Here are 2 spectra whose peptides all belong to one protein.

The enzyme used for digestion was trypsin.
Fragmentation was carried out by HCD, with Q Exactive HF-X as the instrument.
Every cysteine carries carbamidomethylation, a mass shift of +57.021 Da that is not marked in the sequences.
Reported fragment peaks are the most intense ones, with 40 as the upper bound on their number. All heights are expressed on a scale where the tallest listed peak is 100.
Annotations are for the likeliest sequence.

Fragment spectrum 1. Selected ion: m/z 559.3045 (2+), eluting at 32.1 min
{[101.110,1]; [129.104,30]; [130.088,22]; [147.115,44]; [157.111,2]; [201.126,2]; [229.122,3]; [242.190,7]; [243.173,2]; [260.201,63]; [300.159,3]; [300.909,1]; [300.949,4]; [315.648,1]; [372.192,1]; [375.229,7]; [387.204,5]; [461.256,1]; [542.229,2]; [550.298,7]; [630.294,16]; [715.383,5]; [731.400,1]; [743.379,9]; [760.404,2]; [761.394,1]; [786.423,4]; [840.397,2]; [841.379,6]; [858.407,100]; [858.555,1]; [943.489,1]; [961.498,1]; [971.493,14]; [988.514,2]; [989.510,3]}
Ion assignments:
* 101.11 = immonium K
* 129.10 = y1-H2O
* 130.09 = y1-NH3
* 147.12 = y1
* 201.13 = internal-LD-CO
* 229.12 = internal-LD
* 242.19 = y2-H2O
* 243.17 = y2-NH3
* 260.20 = y2
* 300.16 = internal-DAL
* 315.65 = b6^2
* 372.19 = b7^2
* 375.23 = y3
* 387.20 = b3
* 542.23 = b5-NH3
* 550.30 = precursor-H2O^2
* 630.29 = b6
* 715.38 = a7
* 731.40 = y7
* 743.38 = b7
* 840.40 = b8-H2O
* 841.38 = b8-NH3
* 858.41 = b8
* 943.49 = y9-H2O
* 961.50 = y9
* 971.49 = b9
Proposed sequence: RTEGDALDLK (prob. 99%)

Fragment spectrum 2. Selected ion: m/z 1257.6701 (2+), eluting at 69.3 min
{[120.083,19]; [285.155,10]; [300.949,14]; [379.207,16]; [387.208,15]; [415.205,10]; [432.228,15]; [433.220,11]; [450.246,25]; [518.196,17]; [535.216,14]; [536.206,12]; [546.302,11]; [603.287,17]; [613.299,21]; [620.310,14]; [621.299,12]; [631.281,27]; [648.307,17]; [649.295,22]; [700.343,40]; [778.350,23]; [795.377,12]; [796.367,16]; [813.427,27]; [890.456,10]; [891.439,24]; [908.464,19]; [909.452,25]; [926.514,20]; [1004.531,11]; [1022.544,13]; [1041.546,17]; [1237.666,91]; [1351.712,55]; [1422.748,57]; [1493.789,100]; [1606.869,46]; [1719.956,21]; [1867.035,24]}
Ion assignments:
* 120.08 = immonium F
* 379.21 = y3
* 432.23 = y4-H2O
* 433.22 = y4-NH3
* 450.25 = y4
* 518.20 = b5-NH3
* 535.22 = b5
* 620.31 = a6
* 631.28 = b6-NH3
* 648.31 = b6
* 700.34 = y6
* 778.35 = b7-NH3
* 795.38 = b7
* 813.43 = y7
* 890.46 = b8-H2O
* 891.44 = b8-NH3
* 908.46 = b8
* 926.51 = y8
* 1004.53 = b9-NH3
* 1041.55 = y9
* 1237.67 = y11
* 1351.71 = y12
* 1422.75 = y13
* 1493.79 = y14
* 1606.87 = y15
* 1719.96 = y16
* 1867.04 = y17
Proposed sequence: TDFNGIFLIAANPVDILSYATMK (prob. 99%)

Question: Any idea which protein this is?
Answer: L-lactate dehydrogenase (ldh, A0A2X0QQL6, Brochothrix thermosphacta).

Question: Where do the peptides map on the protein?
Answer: RTEGDALDLK (45-54), TDFNGIFLIAANPVDILSYATMK (114-136).

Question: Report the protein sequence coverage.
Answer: The peptides include 33 of the 321 residues of the protein (10%).